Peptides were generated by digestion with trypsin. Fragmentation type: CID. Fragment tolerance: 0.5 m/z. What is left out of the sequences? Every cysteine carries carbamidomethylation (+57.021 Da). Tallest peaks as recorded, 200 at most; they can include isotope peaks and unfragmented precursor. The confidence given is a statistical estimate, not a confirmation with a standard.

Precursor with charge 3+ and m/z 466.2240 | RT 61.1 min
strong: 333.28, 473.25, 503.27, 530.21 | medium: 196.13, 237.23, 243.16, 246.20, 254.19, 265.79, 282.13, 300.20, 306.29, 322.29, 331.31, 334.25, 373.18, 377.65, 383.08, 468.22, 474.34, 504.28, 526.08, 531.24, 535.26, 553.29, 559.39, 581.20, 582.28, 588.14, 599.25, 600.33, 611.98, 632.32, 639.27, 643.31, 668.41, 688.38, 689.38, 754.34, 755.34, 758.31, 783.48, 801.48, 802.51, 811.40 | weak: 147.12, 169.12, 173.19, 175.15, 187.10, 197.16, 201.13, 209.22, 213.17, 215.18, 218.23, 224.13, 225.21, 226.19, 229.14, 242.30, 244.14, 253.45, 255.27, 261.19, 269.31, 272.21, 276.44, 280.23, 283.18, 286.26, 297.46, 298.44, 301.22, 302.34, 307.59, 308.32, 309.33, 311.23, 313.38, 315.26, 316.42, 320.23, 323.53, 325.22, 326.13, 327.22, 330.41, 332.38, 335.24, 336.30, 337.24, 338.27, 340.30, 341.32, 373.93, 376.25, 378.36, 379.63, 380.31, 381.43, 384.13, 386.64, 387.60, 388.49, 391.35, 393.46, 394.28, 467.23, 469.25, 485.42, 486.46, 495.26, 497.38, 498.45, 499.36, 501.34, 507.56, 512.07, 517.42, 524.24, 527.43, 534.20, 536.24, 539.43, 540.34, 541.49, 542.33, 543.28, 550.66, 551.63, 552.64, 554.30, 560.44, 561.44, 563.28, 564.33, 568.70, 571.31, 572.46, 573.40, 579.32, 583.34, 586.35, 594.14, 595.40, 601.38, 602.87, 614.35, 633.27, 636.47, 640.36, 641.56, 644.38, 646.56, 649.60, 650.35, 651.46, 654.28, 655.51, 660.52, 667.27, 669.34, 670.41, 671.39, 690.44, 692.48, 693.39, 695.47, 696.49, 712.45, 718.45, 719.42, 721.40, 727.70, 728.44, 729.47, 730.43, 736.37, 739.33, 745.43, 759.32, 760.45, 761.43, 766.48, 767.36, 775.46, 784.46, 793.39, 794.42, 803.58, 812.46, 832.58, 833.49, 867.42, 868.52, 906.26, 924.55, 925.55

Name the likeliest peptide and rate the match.
SSDHVIDLGPDGGK
Probability: 0.90

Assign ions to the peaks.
{"530.21": "y_6", "473.25": "y_5", "754.34": "b_7", "243.16": "y_3-H2O", "237.23": "y_5(2+)", "377.65": "b_7(2+)", "265.79": "y_6(2+)", "611.98": "y_12(2+)", "474.34": "y_5 13C", "531.24": "y_6 13C", "758.31": "y_8", "643.31": "y_7", "755.34": "b_7 13C", "639.27": "b_6", "376.25": "y_4", "261.19": "y_3", "867.42": "b_8", "175.15": "b_2", "924.55": "b_9", "759.32": "y_8 13C", "640.36": "b_6 13C", "644.38": "y_7 13C", "868.52": "b_8 13C", "925.55": "b_9 13C"}

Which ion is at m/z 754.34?
The ion b_7 accounts for m/z 754.34: the first 7 residues (SSDHVID), charge 1+.

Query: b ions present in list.
b2, b6, b7, b8 and b9.

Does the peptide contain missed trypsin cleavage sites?
No site was missed.

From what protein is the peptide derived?
UvrABC system protein A (B9G79_07030, A0A1Z3N784, Bdellovibrio bacteriovorus), residues 822 to 835.